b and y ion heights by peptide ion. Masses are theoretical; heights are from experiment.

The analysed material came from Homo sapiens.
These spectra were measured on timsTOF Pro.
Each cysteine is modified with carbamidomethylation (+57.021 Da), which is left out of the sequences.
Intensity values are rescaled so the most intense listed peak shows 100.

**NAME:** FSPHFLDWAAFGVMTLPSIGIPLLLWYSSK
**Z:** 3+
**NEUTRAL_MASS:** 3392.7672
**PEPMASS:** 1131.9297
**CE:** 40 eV
Mass	Rel. Int.	ion
321.177	40.2	y3
332.160	35.3	b3
469.219	29.4	b4
484.240	26.1	y4
551.261	25.8	b9 2+
553.816	60.8	y9 2+
586.780	18.6	b10 2+
616.288	41.2	b5
660.314	18.6	b11 2+
670.320	22.9	y5
688.825	32.3	b12 2+
695.411	26.1	y12 2+
729.372	12.7	b6
738.359	28.8	b13 2+
783.404	48.7	y6
787.453	28.1	y14 2+
803.879	23.2	b14 2+
843.995	24.5	y15 2+
844.399	9.8	b7
854.403	45.4	b15 2+
894.519	54.9	y16 2+
896.488	40.5	y7
910.945	100.0	b16 2+
959.471	29.4	b17 2+
1002.987	11.4	b18 2+
1009.572	29.1	y8
1030.478	23.9	b8
1038.084	22.9	y19 2+
1059.530	28.4	b19 2+
1088.040	23.5	b20 2+
1101.515	28.4	b9
1106.625	33.7	y9
1111.618	33.3	y20 2+
1144.582	27.4	b21 2+
1172.552	27.8	b10
1193.109	43.8	b22 2+
1219.708	17.7	y10
1276.730	25.8	y11
1319.621	14.1	b11
1362.735	9.8	b25 2+
1376.642	2.9	b12
1573.899	13.1	y14
1686.983	16.0	y15

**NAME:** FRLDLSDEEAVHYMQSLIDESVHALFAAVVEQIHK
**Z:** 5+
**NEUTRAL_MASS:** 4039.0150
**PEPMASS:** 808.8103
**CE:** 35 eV
Mass	Rel. Int.	ion
426.751	76.4	y7 2+
525.314	45.5	y4
654.357	69.1	y5
663.382	91.1	y12 2+
753.425	48.0	y6
946.997	100.0	y17 2+

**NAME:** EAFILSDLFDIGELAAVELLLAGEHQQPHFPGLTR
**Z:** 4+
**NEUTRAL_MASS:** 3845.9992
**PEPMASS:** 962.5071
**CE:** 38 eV
Mass	Rel. Int.	ion
348.155	57.9	b3
446.272	27.3	y4
461.239	55.4	b4
543.325	41.3	y5
574.324	95.0	b5
776.383	93.4	b7
787.895	100.0	y14 2+
844.437	96.7	y15 2+
889.467	47.9	b8
1022.042	70.3	y18 2+
1071.576	85.9	y19 2+
1142.614	20.7	y21 2+
1292.188	87.6	y24 2+
1317.681	38.0	y11

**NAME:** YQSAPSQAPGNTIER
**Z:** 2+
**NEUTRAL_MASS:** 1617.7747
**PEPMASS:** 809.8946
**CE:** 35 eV
Mass	Rel. Int.	ion
292.129	72.0	b2
379.161	63.6	b3
450.198	53.0	b4
518.293	59.9	y4
632.336	58.3	y5
634.283	37.9	b6
689.358	100.0	y6
762.342	81.8	b7
786.410	81.8	y7
833.379	91.7	b8
857.448	23.5	y8
1169.591	37.1	y11
1240.628	15.1	y12
1327.660	37.1	y13

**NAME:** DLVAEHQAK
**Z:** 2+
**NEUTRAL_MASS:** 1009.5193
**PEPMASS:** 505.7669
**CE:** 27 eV
Mass	Rel. Int.	ion
229.118	100.0	b2
483.267	72.9	y4
612.310	37.7	y5
683.347	44.3	y6
782.416	84.4	y7

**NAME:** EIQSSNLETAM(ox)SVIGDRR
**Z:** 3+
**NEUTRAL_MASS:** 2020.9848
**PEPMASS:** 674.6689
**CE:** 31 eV
Mass	Rel. Int.	ion
243.134	32.2	b2
331.220	44.4	y2
561.290	100.0	y10 2+
616.353	26.0	y5
625.812	91.3	y11 2+
682.354	69.9	y12 2+
739.375	45.4	y13 2+
782.891	29.6	y14 2+
826.407	85.7	y15 2+
890.436	62.7	y16 2+
901.426	45.9	b8
946.978	69.4	y17 2+

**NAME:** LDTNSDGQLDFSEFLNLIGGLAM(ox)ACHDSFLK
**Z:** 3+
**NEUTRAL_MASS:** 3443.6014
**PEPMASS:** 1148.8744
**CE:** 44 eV
Mass	Rel. Int.	ion
531.241	96.7	b5
646.268	9.2	b6
683.318	62.5	y12 2+
711.829	100.0	y13 2+
831.348	80.0	b8
906.414	55.8	y7
944.432	56.7	b9
1059.459	30.0	b10
1120.048	44.2	y20 2+
1365.629	40.0	y12

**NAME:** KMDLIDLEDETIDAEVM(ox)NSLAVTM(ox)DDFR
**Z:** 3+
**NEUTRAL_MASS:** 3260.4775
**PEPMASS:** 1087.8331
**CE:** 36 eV
Mass	Rel. Int.	ion
322.187	86.6	y2
437.214	38.6	y3
552.241	91.6	y4
601.338	91.6	b5
699.277	54.6	y5
716.316	100.0	y12 2+
716.365	39.5	b6
765.850	18.5	y13 2+
766.363	97.5	b13 2+
800.324	83.2	y6
829.449	56.3	b7
866.403	58.0	b15 2+
899.393	7.6	y7
915.938	33.6	b16 2+
970.430	49.6	y8
1046.477	53.8	b18 2+
1083.514	37.8	y9
1089.993	41.2	b19 2+
1146.535	73.1	b20 2+
1170.546	37.0	y10
1231.588	66.4	b22 2+

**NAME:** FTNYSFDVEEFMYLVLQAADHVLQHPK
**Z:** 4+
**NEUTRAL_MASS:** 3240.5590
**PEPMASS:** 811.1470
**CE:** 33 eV
Mass	Rel. Int.	ion
249.123	100.0	b2
381.224	59.3	y3
487.264	55.1	y8 2+
509.283	45.5	y4
522.783	43.7	y9 2+
526.230	61.1	b4
558.301	77.8	y10 2+
613.262	90.4	b5
622.331	56.9	y11 2+
678.873	40.1	y12 2+
721.436	18.6	y6
728.407	31.7	y13 2+
760.330	5.4	b6
784.949	50.9	y14 2+
858.494	34.7	y7
866.481	68.3	y15 2+
875.357	51.5	b7
932.001	62.9	y16 2+
974.425	33.5	b8
1005.535	59.9	y17 2+
1044.558	19.8	y9
1232.511	21.6	b10
1379.579	6.0	b11

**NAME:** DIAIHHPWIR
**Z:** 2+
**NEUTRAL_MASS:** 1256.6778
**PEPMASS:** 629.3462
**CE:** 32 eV
Mass	Rel. Int.	ion
300.155	100.0	b3
550.298	46.2	b5
571.335	29.2	y4
687.357	23.9	b6
708.394	31.2	y5
845.453	24.3	y6
958.537	3.3	y7

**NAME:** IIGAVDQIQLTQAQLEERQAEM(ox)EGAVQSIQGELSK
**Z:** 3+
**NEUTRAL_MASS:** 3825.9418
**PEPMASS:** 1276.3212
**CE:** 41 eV
Mass	Rel. Int.	ion
284.197	69.3	b3
347.229	100.0	y3
355.234	22.8	b4
454.302	100.0	b5
533.293	81.2	y5
569.329	86.1	b6
661.352	47.5	y6
810.472	91.1	b8
846.909	77.2	y16 2+
861.468	17.8	y8
989.526	50.5	y9
1051.615	50.5	b10
1118.031	98.0	y20 2+
1174.574	88.1	y21 2+
1238.603	54.4	y22 2+
1509.246	69.3	y27 2+